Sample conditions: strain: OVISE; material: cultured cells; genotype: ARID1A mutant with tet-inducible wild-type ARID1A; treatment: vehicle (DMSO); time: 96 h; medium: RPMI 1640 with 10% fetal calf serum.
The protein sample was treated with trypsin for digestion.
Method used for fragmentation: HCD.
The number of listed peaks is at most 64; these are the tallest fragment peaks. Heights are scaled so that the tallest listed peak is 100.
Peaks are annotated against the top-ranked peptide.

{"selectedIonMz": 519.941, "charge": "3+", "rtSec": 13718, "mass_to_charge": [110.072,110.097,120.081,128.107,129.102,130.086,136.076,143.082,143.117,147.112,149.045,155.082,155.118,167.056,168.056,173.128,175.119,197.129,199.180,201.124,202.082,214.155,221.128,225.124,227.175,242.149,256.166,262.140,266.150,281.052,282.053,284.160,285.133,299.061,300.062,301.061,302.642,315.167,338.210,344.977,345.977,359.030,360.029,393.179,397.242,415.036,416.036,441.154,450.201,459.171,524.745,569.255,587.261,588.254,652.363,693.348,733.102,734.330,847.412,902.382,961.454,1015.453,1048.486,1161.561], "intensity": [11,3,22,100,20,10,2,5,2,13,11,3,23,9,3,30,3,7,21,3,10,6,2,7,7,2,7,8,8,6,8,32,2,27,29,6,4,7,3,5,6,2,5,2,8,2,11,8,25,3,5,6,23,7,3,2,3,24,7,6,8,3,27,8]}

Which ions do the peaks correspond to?
147.112	y1 +K
262.140	y2 +D
393.179	y3 +M
450.201	y4 +G
587.261	y5 +H
734.330	y6 +F
847.412	y7 +L
961.454	y8 +N
1048.486	y9 +S
524.745	y9(2+)
1161.561	y10 +L
284.160	b2 +[Acetyl]-LQ
397.242	b3 +L
129.102	y1-H2O
130.086	y1-NH3
569.255	y5-H2O
693.348	y12-NH3(2+)
266.150	b2-H2O
128.107	a1
256.166	a2
173.128	int. LS-CO
199.180	int. LL-CO
201.124	int. LS
202.082	int. SN
214.155	int. QL-CO
227.175	int. LL
242.149	int. QL
285.133	int. FH
315.167	int. LSN
441.154	int. HGMD
110.072	immonium H
120.081	immonium F

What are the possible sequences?
[Acetyl]-LQLLSNLFHGMDK
Confidence: 99%

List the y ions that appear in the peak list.
y1, y2, y3, y4, y5, y6, y7, y8, y9 and y10.

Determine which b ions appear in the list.
b2 and b3.

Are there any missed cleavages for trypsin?
Zero missed sites.